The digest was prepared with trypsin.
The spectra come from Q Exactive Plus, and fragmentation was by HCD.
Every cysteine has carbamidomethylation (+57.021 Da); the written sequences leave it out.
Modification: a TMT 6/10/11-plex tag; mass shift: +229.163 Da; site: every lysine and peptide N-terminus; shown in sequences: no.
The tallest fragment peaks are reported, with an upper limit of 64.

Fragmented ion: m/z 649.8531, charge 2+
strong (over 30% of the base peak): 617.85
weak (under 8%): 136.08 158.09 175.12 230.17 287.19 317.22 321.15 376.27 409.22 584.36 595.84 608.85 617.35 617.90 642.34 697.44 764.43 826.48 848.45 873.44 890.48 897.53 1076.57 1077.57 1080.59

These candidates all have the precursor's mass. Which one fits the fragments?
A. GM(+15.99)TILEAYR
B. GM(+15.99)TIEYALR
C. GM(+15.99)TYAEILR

Best fit: A
Matched b and y ion counts: 5 for A, 3 for B and 3 for C.

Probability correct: 0.99
Identified fragments: 617.85 (parent-64(2+)), 175.12 (y1), 409.22 (y3), 230.17 (cleaved tag), 826.48 (b6-64), 321.15 (y2-17), 136.08 (Imm-Y), 764.43 (y6), 897.53 (b7-64), 158.09 (y1-17), 697.44 (b5-64), 890.48 (b6), 848.45 (y7-17), 584.36 (b4-64), 287.19 (b1)